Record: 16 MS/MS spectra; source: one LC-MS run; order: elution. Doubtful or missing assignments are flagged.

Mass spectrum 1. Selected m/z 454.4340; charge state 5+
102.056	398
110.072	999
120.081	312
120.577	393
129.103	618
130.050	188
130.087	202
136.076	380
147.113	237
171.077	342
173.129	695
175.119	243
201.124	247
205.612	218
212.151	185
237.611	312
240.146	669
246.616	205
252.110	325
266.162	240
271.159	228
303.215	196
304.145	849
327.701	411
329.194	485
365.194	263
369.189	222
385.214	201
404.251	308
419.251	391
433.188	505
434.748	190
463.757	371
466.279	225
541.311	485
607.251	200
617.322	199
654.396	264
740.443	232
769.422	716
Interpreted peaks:
y1: 147.113
y3: 404.251
y4: 541.311
y4++: 271.159
y5: 654.396
y5++: 327.701
y6: 769.422
y6++: 385.214
y7++: 434.748
b2: 304.145
b3: 433.188
b5: 607.251
y1-H2O: 129.103
y1-NH3: 130.087
b2-CH4SO: 240.146
b3-CH4SO: 369.189
int(SI-CO): 173.129
int(SI): 201.124
int(NH): 252.110
int(HK): 266.162
int(INH): 365.194
E immonium: 102.056
H immonium: 110.072
Call: RM[Oxidation]ESSINHISQTVDIHKEK, 0.99
Residues the ladder does not order: R1-M2, I6-T12, K17-E18

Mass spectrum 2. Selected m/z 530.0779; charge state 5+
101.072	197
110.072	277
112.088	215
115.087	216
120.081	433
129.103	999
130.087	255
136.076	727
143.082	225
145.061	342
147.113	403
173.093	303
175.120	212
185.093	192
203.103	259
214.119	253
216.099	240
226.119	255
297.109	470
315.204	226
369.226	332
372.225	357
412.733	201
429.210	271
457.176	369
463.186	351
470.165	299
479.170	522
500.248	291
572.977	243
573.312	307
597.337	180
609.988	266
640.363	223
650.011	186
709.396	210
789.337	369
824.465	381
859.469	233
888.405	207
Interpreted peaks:
y1: 147.113
y3: 372.225
y7: 824.465
y7++: 412.733
y12++: 640.363
y16+++: 572.977
b2: 145.061
b3: 216.099
b6: 429.210
b7: 500.248
y1-H2O: 129.103
y1-NH3: 130.087
int(AAA): 214.119
Q immonium: 101.072
H immonium: 110.072
y16+++ 13C: 573.312
Call: SGAAAAAVTTETAQHAQGAKPQVQPQK, 0.90
Source protein: Ferrochelatase, mitochondrial (FECH, P22830)
Residues: 38-64
Protein's organism: Homo sapiens
Residues the ladder does not order: S1-G2, V8-E11, T12-H15, A16-K20, P21-Q24, P25-Q26

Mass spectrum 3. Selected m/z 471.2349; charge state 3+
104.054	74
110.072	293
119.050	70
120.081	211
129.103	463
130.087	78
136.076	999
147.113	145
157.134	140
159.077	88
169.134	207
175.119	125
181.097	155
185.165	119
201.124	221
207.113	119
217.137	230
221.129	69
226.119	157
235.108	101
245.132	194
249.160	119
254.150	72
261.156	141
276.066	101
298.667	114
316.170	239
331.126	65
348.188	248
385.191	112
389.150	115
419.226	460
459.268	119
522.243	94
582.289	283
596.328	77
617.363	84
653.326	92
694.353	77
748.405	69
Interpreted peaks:
y1: 147.113
y2: 261.156
y3: 348.188
y4: 419.226
y5: 582.289
y6: 653.326
b2: 245.132
b3: 316.170
y1-H2O: 129.103
y1-NH3: 130.087
a2: 217.137
int(SA): 159.077
int(IS): 201.124
int(AY-CO): 207.113
int(AY): 235.108
int(SAGD): 331.126
M immonium: 104.054
Y immonium: 136.076
Call: IMAISAGDAYASNK, 0.99
Source protein: Plakophilin-2 (PKP2, Q99959)
Residues: 822-835
Protein's organism: Homo sapiens
Residues the ladder does not order: I1-M2, I4-D8

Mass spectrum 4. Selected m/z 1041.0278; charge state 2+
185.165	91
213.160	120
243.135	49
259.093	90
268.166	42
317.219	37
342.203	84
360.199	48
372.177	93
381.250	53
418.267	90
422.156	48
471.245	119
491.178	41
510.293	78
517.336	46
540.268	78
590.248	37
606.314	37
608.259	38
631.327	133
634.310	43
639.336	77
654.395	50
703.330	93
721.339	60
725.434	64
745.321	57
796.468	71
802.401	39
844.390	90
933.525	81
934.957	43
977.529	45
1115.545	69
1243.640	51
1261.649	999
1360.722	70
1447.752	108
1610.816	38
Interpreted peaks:
y3: 317.219
y4: 418.267
y5: 517.336
y6: 654.395
y7: 725.434
y8: 796.468
y9: 933.525
y12: 1261.649
y12++: 631.327
y13: 1360.722
y14: 1447.752
y15: 1610.816
y17++: 934.957
b2: 213.160
b3: 342.203
b4: 471.245
b5: 634.310
b6: 721.339
y12-H2O: 1243.640
b6-H2O: 703.330
b7-H2O: 802.401
a2: 185.165
a5: 606.314
int(LE): 243.135
int(EE): 259.093
int(LEE): 372.177
int(EEY): 422.156
int(PC[Carbamidomethyl]AHAA): 608.259
Call: VLEEYSVPC[Carbamidomethyl]AHAAHVTGLK, 0.99
Source protein: tRNA (34-2'-O)-methyltransferase regulator WDR6 (WDR6, Q9NNW5)
Residues: 1034-1052
Protein's organism: Homo sapiens
Residues the ladder does not order: V1-L2, P8-A10, G17-K19

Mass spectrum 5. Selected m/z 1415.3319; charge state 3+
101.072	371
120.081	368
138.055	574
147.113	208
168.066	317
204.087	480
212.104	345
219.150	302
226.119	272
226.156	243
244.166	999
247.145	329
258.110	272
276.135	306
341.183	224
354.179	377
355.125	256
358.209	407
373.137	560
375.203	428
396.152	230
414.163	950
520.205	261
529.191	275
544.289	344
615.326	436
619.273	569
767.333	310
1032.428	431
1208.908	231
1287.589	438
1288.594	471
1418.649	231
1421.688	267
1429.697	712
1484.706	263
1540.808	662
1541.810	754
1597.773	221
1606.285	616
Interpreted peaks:
y1: 147.113
y2: 244.166
y3: 358.209
y4: 544.289
y5: 615.326
y25++: 1429.697
y28++: 1606.285
b2: 247.145
b3: 375.203
b5: 619.273
b9: 1032.428
y2-H2O: 226.156
y3-NH3: 341.183
y28-NH3++: 1597.773
a2: 219.150
int(PN): 212.104
int(PQ): 226.119
int(QE): 258.110
int(FQ): 276.135
int(PQQ): 354.179
int(QED-H2O): 355.125
int(QED): 373.137
int(DPNS): 414.163
int(FQED): 520.205
Q immonium: 101.072
F immonium: 120.081
Call: VFQEDPNSDPQQPTFSLTAHLHQAHSQDVNC[Carbamidomethyl]VAWNPK via the M+1 peak, 0.90
Source protein: Probable cytosolic iron-sulfur protein assembly protein CIAO1 (CIAO1, O76071)
Residues: 278-314
Protein's organism: Homo sapiens
Residues the ladder does not order: V1-F2, E4-D5, P6-D9, P10-Q12, P13-V32

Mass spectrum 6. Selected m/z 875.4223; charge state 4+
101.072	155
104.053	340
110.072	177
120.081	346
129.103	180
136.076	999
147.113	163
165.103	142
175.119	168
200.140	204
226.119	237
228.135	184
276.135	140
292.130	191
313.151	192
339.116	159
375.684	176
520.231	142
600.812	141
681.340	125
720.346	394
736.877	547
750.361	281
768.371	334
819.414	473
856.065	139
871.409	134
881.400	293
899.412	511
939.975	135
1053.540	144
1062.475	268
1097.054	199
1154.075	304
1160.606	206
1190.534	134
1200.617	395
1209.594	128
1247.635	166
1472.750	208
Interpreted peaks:
y1: 175.119
y4: 520.231
y6: 720.346
y7: 819.414
y11: 1200.617
y11++: 600.812
y16++: 939.975
y18++: 1053.540
y19++: 1097.054
y20++: 1154.075
y21-NH3++: 1209.594
int(NI-CO): 200.140
int(NI): 228.135
int(YQ): 292.130
Q immonium: 101.072
M immonium: 104.053
H immonium: 110.072
Y immonium: 136.076
Call: [Acetyl]-HGMTLTSMYQNSNIQIHHYPNGIVTVNC[Carbamidomethyl]AR, 0.90
Source protein: Transforming growth factor-beta-induced protein ig-h3 (TGFBI, Q15582)
Residues: 187-216
Protein's organism: Homo sapiens
Residues the ladder does not order: H1-Q10, N13-I14, Q15-Y19, P20-I23, T25-V26, N27-A29

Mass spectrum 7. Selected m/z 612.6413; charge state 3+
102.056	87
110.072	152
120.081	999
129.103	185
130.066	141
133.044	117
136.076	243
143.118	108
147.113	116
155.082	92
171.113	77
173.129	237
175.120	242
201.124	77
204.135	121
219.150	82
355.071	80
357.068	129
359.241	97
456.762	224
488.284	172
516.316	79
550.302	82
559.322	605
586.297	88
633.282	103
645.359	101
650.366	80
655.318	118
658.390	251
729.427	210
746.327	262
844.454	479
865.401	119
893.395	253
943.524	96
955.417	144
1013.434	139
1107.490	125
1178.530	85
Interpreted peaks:
y1: 175.120
y3: 359.241
y4: 488.284
y5: 559.322
y6: 658.390
y7: 729.427
y8: 844.454
y9: 943.524
b5: 586.297
b6: 746.327
b7: 893.395
b9: 1107.490
b10: 1178.530
a7: 865.401
int(AV-CO): 143.118
int(AV): 171.113
E immonium: 102.056
F immonium: 120.081
C(cam) immonium: 133.044
Call: VRN[Deamidated]NTC[Carbamidomethyl]FVDAVAELAR, 0.55; else VRNN[Deamidated]TC[Carbamidomethyl]FVDAVAELAR, 0.45
Source protein: Protein-arginine deiminase type-3 (PADI3, Q9ULW8)
Residues: 313-328
Protein's organism: Homo sapiens

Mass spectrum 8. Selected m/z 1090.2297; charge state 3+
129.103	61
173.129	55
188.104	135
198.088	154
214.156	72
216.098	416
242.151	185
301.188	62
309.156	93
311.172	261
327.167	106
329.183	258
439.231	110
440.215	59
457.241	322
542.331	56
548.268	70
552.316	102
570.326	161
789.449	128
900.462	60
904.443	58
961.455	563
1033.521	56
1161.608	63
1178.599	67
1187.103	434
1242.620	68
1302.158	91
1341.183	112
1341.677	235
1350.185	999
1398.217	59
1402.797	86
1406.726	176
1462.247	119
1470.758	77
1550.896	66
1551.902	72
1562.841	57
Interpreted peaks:
y5: 548.268
y7: 789.449
y9: 1033.521
y10: 1161.608
y12: 1402.797
y20++: 1187.103
y23++: 1350.185
y24++: 1406.726
y25++: 1470.758
b2: 216.098
b3: 329.183
b4: 457.241
b5: 570.326
y1-H2O: 129.103
y20-NH3++: 1178.599
y21-NH3++: 1242.620
y23-H2O++: 1341.183
y23-NH3++: 1341.677
y24-NH3++: 1398.217
y25-NH3++: 1462.247
b2-H2O: 198.088
b3-H2O: 311.172
b4-H2O: 439.231
b4-NH3: 440.215
b5-H2O: 552.316
a2: 188.104
a3: 301.188
a5: 542.331
int(IQ-CO): 214.156
int(IQ): 242.151
int(PTQ-H2O): 309.156
int(PTQ): 327.167
Call: NTIQLPTQPLNSEEWDKLKEDLKENTGK, 0.90
Source protein: Mitochondrial ribonuclease P catalytic subunit (PRORP, O15091)
Residues: 110-137
Protein's organism: Homo sapiens
Residues the ladder does not order: N1-T2, P6-Q8, P9-D16, K17-L18, E20-D21, L22-K23, E24-K28

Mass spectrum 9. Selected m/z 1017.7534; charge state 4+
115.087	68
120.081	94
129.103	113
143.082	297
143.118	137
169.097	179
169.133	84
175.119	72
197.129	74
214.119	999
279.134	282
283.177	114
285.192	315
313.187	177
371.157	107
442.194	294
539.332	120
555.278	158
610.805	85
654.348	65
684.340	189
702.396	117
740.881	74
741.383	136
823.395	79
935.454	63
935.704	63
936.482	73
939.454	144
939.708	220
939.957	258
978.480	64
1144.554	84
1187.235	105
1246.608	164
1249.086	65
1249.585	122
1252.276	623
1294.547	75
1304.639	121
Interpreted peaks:
y7: 823.395
y8: 936.482
y32+++: 1252.276
b2: 143.082
b3: 214.119
b4: 313.187
y1-H2O: 129.103
a2: 115.087
a4: 285.192
F immonium: 120.081
Call: AAAVPVEFQEHHLSEVQNMASEEKLEQVLSSMKENK via the M+1 peak, 0.60; else something unlisted, 0.40

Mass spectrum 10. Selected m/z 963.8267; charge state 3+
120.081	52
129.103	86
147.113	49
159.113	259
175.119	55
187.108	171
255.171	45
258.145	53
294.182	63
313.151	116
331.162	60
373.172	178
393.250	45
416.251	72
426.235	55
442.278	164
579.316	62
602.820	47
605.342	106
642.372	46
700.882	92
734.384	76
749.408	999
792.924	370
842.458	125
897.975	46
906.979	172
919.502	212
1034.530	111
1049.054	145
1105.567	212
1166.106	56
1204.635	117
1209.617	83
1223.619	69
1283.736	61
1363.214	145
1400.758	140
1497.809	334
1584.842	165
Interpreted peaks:
y1: 175.119
y4: 442.278
y5: 605.342
y6: 734.384
y8: 919.502
y9: 1034.530
y10: 1105.567
y11: 1204.635
y11++: 602.820
y13: 1400.758
y13++: 700.882
y14: 1497.809
y14++: 749.408
y15: 1584.842
y15++: 792.924
y16++: 842.458
y17++: 906.979
y20++: 1049.054
y22++: 1166.106
y23++: 1223.619
b2: 187.108
b4: 331.162
y17-H2O++: 897.975
b4-H2O: 313.151
b5-H2O: 426.235
a2: 159.113
int(KE): 258.145
int(PPV): 294.182
int(SGLD): 373.172
int(PPVV): 393.250
int(PPVVAN[Deamidated]): 579.316
F immonium: 120.081
Call: SVSGLDSFGNLEVSPPVVAN[Deamidated]GKEYPLGR, 0.99
Source protein: Protein-arginine deiminase type-3 (PADI3, Q9ULW8)
Residues: 400-427
Protein's organism: Homo sapiens
Residues the ladder does not order: S1-V2, S3-G4, S7-F8, G9-L11, P16-V17, G21-K22, P25-G27

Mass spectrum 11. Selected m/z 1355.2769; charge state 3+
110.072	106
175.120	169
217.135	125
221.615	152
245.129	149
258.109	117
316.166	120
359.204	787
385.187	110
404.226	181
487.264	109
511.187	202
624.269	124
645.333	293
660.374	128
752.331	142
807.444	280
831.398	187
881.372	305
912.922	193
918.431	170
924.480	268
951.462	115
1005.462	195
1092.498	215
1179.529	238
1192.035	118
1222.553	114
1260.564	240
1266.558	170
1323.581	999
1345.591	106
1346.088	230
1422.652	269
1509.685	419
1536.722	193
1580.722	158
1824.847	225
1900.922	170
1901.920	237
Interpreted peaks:
y1: 175.120
y3: 359.204
y4: 487.264
y6: 645.333
y8: 831.398
y9: 918.431
y10: 1005.462
y11: 1092.498
y12: 1179.529
y13: 1266.558
y14: 1323.581
y15: 1422.652
y16: 1509.685
y17: 1580.722
y19: 1824.847
y19++: 912.922
b4: 511.187
b5: 624.269
b6: 752.331
b7: 881.372
b10: 1222.553
int(PF-CO): 217.135
int(PF): 245.129
int(QE): 258.109
int(PFA): 316.166
int(NAAQ): 385.187
Call: MYTDIQEPMLNAAQEQFGGNPFASVGSSSSSGEGTQPSR via the M+1 peak, 0.90
Source protein: Ubiquilin-2 (UBQLN2, Q9UHD9)
Residues: 271-309
Protein's organism: Homo sapiens
Residues the ladder does not order: M1-D4, P8-L10, N11-N20, P21-F22, G32-E33, G34-T35, P37-S38

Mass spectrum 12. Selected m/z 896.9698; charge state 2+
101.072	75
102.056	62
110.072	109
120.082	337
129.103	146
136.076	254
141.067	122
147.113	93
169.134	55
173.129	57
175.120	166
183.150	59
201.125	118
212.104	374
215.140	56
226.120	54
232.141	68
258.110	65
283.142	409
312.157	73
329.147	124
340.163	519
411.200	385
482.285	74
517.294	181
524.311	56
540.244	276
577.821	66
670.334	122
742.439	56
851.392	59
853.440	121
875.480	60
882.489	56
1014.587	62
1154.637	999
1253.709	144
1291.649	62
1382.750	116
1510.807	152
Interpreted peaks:
y1: 175.120
y2: 232.141
y4: 482.285
y6: 742.439
y10: 1154.637
y10++: 577.821
y11: 1253.709
y12: 1382.750
y14: 1510.807
b1: 141.067
b2: 212.104
b3: 283.142
b4: 340.163
b5: 411.200
b6: 540.244
int(GAE): 258.110
int(AGAE): 329.147
E immonium: 102.056
H immonium: 110.072
F immonium: 120.082
Call: [Carbamyl]-PAAGAEVPESVFLHLGR, 0.99
Source protein: Tumor necrosis factor alpha-induced protein 2 (TNFAIP2, Q03169)
Residues: 206-222
Protein's organism: Homo sapiens
Residues the ladder does not order: P8-V11, F12-L13, H14-L15

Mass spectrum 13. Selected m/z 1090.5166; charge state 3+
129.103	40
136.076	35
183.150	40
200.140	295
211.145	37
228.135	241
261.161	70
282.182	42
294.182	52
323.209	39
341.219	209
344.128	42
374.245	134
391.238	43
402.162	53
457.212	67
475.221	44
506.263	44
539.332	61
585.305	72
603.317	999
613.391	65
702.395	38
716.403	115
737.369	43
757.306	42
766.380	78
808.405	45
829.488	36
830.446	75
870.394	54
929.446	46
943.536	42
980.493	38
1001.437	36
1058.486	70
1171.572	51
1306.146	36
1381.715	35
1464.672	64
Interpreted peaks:
y2: 294.182
y4: 506.263
y5: 603.317
y6: 766.380
y7: 929.446
y8: 1058.486
y9: 1171.572
y11: 1381.715
y24++: 1464.672
b2: 228.135
b3: 341.219
y1-H2O: 129.103
y5-H2O: 585.305
b3-H2O: 323.209
a2: 200.140
int(LP-CO): 183.150
int(LP): 211.145
int(LPA): 282.182
int(PPDF): 457.212
Y immonium: 136.076
Call: NLLPAC[Carbamidomethyl]YQHLMTNEDSPIIEYYPPDFK via the M+1 peak, 0.90
Source protein: 5'-3' exoribonuclease 1 (XRN1, Q8IZH2)
Residues: 524-550
Protein's organism: Homo sapiens
Residues the ladder does not order: N1-L2, P4-S16, P17-I18, P24-D25, F26-K27

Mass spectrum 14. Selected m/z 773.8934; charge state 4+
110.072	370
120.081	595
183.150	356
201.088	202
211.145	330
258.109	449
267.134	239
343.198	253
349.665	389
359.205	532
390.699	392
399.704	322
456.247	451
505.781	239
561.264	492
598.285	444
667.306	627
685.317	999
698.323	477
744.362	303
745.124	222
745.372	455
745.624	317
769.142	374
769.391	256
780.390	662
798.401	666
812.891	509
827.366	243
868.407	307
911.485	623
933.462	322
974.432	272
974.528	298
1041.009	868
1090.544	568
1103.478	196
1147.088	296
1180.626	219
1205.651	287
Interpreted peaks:
y3: 359.205
y5: 561.264
y6: 698.323
y6++: 349.665
y7: 827.366
y8: 974.432
y9: 1103.478
y13++: 744.362
y14++: 812.891
y16++: 933.462
y18++: 1041.009
y19++: 1090.544
y20++: 1147.088
y15-NH3++: 868.407
prec-H2O++++: 769.391
H immonium: 110.072
F immonium: 120.081
Call: [Acetyl]-LGGGSGESILVSQLQHGLTLEFEHSDSPR, 0.90
Source protein: Integrator complex subunit 2 (INTS2, Q9H0H0)
Residues: 109-137
Protein's organism: Homo sapiens
Residues the ladder does not order: L1-I9, S12-Q13, L14-Q15, G17-L20, S25-D26, S27-R29

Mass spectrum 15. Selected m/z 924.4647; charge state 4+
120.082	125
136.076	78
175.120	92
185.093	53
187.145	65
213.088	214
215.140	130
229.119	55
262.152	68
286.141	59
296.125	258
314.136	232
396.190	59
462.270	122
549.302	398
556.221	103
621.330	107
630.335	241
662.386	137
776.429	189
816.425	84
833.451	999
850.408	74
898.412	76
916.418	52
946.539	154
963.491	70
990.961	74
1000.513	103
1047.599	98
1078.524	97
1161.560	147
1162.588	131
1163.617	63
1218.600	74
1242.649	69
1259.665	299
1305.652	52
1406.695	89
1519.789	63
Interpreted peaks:
y1: 175.120
y2: 262.152
y4: 462.270
y5: 549.302
y6: 662.386
y7: 776.429
y8: 833.451
y9: 946.539
y12: 1259.665
y12++: 630.335
b8: 916.418
b17++: 990.961
b20++: 1161.560
y8-NH3: 816.425
y12-H2O++: 621.330
b4-H2O: 396.190
b5-H2O: 556.221
b8-H2O: 898.412
a2: 215.140
int(PD-CO): 185.093
int(PD): 213.088
int(LD): 229.119
int(PDT-H2O): 296.125
int(PDT): 314.136
Call: EIGNC[Carbamidomethyl]TQITNLDLQHNELLDLPDTIGNLSSLSR via the M+1 peak, 0.90
Source protein: Leucine-rich repeat protein SHOC-2 (SHOC2, Q9UQ13)
Residues: 256-288
Protein's organism: Homo sapiens
Residues the ladder does not order: E1-I8, T9-E17, L18-D20, P22-T24, S30-L31

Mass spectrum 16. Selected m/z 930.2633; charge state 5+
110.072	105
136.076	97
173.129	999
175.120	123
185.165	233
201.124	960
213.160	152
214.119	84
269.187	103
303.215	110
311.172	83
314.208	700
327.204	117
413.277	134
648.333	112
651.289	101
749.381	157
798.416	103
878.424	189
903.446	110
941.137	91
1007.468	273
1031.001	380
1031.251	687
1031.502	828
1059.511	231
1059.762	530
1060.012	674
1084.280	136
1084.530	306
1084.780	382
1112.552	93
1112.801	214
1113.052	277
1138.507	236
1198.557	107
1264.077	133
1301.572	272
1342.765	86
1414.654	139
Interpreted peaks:
y1: 175.120
y2: 303.215
y5: 648.333
y6: 749.381
y7: 878.424
y8: 1007.468
y9: 1138.507
y10: 1301.572
y10++: 651.289
y11: 1414.654
y16++: 1031.001
y19++: 1198.557
y20++: 1264.077
b2: 201.124
b3: 314.208
b4: 413.277
a2: 173.129
int(LV-CO): 185.165
int(LV): 213.160
int(VN): 214.119
int(VNP): 311.172
int(LVN): 327.204
H immonium: 110.072
Y immonium: 136.076
y16++ 13C: 1031.502
Call: SLLVNPVLFPNREDYIHLMGYDKEEFILYMEETSEEKR, 0.90
Source protein: Transmembrane protein 70, mitochondrial (TMEM70, Q9BUB7)
Residues: 218-255
Protein's organism: Homo sapiens
Residues the ladder does not order: S1-L2, N5-L18, G20-D22, K23-I27, S34-E36

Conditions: The sample was obtained from Homo sapiens. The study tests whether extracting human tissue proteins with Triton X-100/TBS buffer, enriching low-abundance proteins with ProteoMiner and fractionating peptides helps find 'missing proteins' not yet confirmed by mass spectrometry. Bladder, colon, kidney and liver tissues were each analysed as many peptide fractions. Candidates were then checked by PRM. The peptides come from proteins digested with trypsin. MS2 fragmentation method: HCD.